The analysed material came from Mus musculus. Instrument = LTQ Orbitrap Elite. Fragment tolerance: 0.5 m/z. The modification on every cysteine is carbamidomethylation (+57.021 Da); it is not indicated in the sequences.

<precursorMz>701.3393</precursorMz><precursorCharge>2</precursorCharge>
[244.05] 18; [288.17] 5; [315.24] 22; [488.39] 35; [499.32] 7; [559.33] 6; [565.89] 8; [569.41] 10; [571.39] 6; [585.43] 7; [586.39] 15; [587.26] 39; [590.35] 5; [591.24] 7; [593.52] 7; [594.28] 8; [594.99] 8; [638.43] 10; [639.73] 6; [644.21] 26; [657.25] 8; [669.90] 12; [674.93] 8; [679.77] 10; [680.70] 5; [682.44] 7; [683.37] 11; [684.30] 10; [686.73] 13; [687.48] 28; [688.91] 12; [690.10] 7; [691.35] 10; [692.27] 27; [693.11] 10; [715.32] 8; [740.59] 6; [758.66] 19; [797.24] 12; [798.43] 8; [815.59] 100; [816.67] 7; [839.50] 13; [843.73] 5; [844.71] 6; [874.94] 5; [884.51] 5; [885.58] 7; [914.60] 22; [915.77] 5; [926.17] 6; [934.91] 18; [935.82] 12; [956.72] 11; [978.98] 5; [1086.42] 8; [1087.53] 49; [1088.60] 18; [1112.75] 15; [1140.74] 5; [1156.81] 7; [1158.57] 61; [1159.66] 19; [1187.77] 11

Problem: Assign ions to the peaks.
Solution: [(315.24, "y3"), (499.32, "y5"), (586.39, "y6"), (687.48, "y7"), (815.59, "y9"), (914.60, "y10"), (488.39, "b5"), (587.26, "b6"), (644.21, "b7"), (715.32, "b8"), (1087.53, "b12"), (1158.57, "b13"), (569.41, "y6-17"), (740.59, "y8-18"), (559.33, "a6"), (692.27, "p-18^2+"), (816.67, "y9 isotope"), (915.77, "y10 isotope"), (1088.60, "b12 isotope"), (1159.66, "b13 isotope")]

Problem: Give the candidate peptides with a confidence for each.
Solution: {"[Ammonia-loss]-CTGGEVGATSALAPK": "almost certain"}

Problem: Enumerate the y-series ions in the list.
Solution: y3, y5, y6, y7, y9 and y10.

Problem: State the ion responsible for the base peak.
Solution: m/z 815.59 is labelled y9, which refers to the last 9 residues (GATSALAPK), charge 1+.

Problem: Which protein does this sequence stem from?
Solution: Large ribosomal subunit protein uL11 (Rpl12, P35979), residues 17 to 31.